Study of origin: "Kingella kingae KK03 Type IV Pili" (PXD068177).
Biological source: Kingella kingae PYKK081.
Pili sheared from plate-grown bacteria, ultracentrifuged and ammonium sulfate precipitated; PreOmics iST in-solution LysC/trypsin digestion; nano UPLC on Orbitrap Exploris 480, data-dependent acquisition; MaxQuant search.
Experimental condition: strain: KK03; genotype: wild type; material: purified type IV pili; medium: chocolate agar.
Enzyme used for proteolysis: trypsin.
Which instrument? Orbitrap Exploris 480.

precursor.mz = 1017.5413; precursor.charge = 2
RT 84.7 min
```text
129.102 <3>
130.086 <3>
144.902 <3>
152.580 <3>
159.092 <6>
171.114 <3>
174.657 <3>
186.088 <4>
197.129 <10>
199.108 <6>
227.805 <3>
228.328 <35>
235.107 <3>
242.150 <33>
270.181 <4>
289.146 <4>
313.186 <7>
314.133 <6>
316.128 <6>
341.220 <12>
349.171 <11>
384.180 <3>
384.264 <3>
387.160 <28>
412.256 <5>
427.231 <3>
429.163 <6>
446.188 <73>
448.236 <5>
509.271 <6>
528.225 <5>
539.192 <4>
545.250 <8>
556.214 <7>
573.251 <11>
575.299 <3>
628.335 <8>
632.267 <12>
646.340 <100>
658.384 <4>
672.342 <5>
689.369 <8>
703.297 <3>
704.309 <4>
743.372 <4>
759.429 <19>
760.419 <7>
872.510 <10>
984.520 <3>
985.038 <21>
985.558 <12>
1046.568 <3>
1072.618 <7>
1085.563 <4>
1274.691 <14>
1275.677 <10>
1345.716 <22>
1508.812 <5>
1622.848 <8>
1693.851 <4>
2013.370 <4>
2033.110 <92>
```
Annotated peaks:
* 349.171 = y3
* 448.236 = y4
* 646.340 = y6
* 759.429 = y7
* 872.510 = y8
* 1072.618 = y10
* 1274.691 = y12
* 1345.716 = y13
* 1508.812 = y14
* 1622.848 = y15
* 1693.851 = y16
* 242.150 = b3
* 341.220 = b4
* 412.256 = b5
* 689.369 = b7
* 1275.677 = b13
* 129.102 = y1-H2O
* 130.086 = y1-NH3
* 628.335 = y6-H2O
* 509.271 = b6-NH3
* 672.342 = b7-NH3
* 743.372 = b8-NH3
* 384.264 = a5
* 171.114 = int(AV)
* 186.088 = int(AN)
* 199.108 = int(PT)
* 235.107 = int(YA)
* 270.181 = int(AVV)
Best match: AAVVANYASDSILLPTVSDK
Chance of being right: 0.99
Alternative assignments: none found
Calculated monoisotopic mass: 2033.0681 Da; Share of listed intensity explained: 45%; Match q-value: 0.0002; Protein match: Uncharacterized protein conserved in bacteria with a cystatin-like fold (NCTC10529_00249, A0AAX2J3D7); Location: 148-167; Residues whose order the peaks leave open: A1-V3, S9-D10, S11-I12, P15-T16, S18-K20